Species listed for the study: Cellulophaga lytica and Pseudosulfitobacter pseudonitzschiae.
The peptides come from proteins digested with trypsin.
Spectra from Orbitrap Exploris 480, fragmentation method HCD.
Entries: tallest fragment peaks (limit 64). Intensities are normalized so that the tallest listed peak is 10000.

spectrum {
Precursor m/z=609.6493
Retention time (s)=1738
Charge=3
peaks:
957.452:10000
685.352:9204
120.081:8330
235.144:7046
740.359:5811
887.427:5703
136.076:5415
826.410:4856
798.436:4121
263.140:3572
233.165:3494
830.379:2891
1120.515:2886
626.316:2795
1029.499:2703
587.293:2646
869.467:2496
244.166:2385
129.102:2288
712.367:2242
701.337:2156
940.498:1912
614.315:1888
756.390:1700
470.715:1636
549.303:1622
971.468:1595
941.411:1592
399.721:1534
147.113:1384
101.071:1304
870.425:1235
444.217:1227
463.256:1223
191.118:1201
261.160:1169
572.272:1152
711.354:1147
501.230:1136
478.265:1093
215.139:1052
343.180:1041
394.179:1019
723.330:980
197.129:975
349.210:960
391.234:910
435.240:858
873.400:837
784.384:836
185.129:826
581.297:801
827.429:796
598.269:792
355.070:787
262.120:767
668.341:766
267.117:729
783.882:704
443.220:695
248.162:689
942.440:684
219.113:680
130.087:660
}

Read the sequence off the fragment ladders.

Precursor m/z 609.6493, charge 3+, neutral mass 1825.926 Da.

The y ions, taken from the C-terminus, build up from water plus a proton (19.018):
y1 147.113: +128.095 = K
y2 248.162: +101.049 = T
y3 349.210: +101.048 = T
y4 463.256: +114.046 = N
y5 626.316: +163.060 = Y
y6 740.359: +114.043 = N
y7 887.427: +147.068 = F
y9 1029.499: +142.072 = tentatively A + A
Step from the last y ion to MH+: 797.43 = an unread stretch

b series | from N-terminus | start H+ (1.007):
b ion 501.230: +500.223 = an unread stretch
b ion 614.315: +113.085 = L/I
b ion 685.352: +71.037 = A
b ion 798.436: +113.084 = L/I
b ion 869.467: +71.031 = A

From b 869.467, y 887.427 and the neutral mass: 71.05 = A

So far the sequence reads [500.223 Da]LALAAFNYNTTK, with masses in place of the unread parts. Each L may be isoleucine.

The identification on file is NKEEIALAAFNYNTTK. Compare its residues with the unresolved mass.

Gap 500.223 -> NKEE (500.223)
Its calculated mass is 1825.921 Da, and the precursor gives 1825.926.

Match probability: 99%
Peak annotations:
mz,ion
685.352,b6
120.081,immonium F
740.359,y6
887.427,y7
136.076,immonium Y
798.436,b7
626.316,y5
1029.499,y9
869.467,b8
129.102,y1-H2O
614.315,b5
399.721,b7++
147.113,y1
444.217,y7++
463.256,y4
191.118,int. AF-CO
501.230,b4
343.180,b6++
723.330,y6-NH3
349.210,y3
435.240,b8++
784.384,y14-NH3++
185.129,int. IA
262.120,int. FN
248.162,y2
219.113,int. AF
130.087,y1-NH3
Likely co-fragmented peptide: VYMNYASFPK, 2+, precursor 610.29. Ions: y2 244.166, b2 263.140, y3 391.234, b3 394.179, y4 478.265, y5 549.303, y6 712.367, y7 826.410, y8 957.452, y9 1120.515